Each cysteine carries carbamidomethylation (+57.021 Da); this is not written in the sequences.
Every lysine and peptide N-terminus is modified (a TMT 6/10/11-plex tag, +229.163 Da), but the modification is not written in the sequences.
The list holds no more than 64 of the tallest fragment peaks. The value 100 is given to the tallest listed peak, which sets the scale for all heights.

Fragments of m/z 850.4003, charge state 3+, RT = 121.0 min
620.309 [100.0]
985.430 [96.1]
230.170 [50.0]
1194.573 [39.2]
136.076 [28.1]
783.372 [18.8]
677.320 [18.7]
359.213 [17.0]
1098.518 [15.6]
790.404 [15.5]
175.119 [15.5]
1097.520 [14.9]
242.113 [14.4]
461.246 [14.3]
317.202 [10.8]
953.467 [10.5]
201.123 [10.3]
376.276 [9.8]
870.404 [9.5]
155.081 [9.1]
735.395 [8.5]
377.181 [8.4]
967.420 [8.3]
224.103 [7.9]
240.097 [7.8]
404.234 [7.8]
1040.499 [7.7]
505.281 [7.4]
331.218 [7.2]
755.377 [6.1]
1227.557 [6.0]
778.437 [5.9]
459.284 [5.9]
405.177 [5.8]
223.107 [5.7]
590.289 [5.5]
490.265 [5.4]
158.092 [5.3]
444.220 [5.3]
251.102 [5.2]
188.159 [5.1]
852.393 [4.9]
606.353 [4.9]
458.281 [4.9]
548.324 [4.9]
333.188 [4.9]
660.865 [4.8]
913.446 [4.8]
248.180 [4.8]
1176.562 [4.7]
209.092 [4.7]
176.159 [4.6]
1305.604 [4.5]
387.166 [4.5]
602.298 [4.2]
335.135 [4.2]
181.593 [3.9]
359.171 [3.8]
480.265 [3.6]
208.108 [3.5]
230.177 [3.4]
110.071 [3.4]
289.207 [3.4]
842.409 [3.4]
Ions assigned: imm Y = 136.08; int PG = 155.08; y1-NH3 = 158.09; y1 = 175.12; int LS = 201.12; int YS-CO = 223.11; int PGS-H2O = 224.10; cleaved tag = 230.17; int PGS = 242.11; int YS = 251.10; a1 = 289.21; b1 = 317.20; y3 = 333.19; b2 = 404.23; int PGSY = 405.18; y4-NH3 = 444.22; y4 = 461.25; b3 = 505.28; y5 = 590.29; b4-H2O = 602.30; b4 = 620.31; y6 = 677.32; a5 = 755.38; b5 = 783.37; y7 = 790.40; a6 = 842.41; b6-H2O = 852.39; b6 = 870.40; y8 = 953.47; b7-H2O = 967.42; b7 = 985.43; y9 = 1040.50; y10 = 1097.52; b8 = 1098.52; y11-H2O = 1176.56; y11 = 1194.57; b9 = 1227.56; y12-NH3 = 1305.60
Putative IDs:
1. SSTDYSDLEQPGSYLSEQGTR (confidence 99%)
Chemical formula: C104[13C]4H166N27[15N]O43
Monoisotopic mass: 2548.1768 Da
Precursor error: +0.9 ppm
Share of listed intensity explained: 80%
Bond coverage: 19 of 20
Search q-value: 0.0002
Organism: Sus scrofa
Measured neutral mass: 2548.179 Da
Residues the ladder does not order: G19-T20

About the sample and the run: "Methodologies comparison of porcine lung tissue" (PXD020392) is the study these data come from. Taxon: Sus scrofa domesticus. Sample conditions: material: lung tissue; tmt mix: control and hydrogen sulfide inhalation lung samples; fraction: fraction 4. Peptides were generated by digestion with trypsin. Mass spectrometer: Orbitrap Fusion Lumos. Fragmentation method: HCD.